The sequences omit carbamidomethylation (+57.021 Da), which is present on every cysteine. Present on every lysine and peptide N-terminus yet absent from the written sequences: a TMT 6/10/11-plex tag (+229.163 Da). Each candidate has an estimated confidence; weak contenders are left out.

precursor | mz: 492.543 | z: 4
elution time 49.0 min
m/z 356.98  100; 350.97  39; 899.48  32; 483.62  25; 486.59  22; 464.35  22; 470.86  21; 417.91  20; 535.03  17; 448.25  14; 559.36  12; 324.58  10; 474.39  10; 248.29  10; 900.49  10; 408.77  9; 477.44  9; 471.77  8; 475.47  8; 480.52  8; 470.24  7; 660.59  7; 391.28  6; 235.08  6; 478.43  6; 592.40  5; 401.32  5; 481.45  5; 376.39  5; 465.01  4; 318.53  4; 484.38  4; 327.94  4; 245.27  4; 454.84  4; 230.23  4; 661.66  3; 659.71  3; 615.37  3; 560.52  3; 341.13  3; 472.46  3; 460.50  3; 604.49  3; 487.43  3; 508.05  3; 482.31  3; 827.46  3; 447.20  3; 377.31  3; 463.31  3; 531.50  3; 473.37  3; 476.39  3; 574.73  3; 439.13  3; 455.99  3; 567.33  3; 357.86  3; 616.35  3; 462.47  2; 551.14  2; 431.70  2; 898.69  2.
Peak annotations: {"y1 +K": 376.39, "y3++ +TK": 417.91, "y4++ +H": 486.59, "y5++ +P": 535.03, "y5+++": 356.98, "y6++ +D": 592.40, "b3 +SEL": 559.36, "b6 +PQD": 899.48, "y5-H2O+++": 350.97, "b3 13C": 560.52, "b6 13C": 900.49}
Best hit: SELPQDPHTKK (confidence 99%)
Calculated mass: 1966.1456 Da
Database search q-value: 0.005
From protein: Serine/threonine-protein phosphatase 2A 56 kDa regulatory subunit gamma isoform (PPP2R5C, Q13362)
Residues: 497-507
Taxon: Homo sapiens
Residues whose order the peaks leave open: S1-L3, P4-Q5, T9-K10

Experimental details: The sample under study is from Homo sapiens. For digestion, trypsin was used. Measured on Orbitrap Fusion Lumos (CID). Fragment m/z values are accurate only to about 0.5.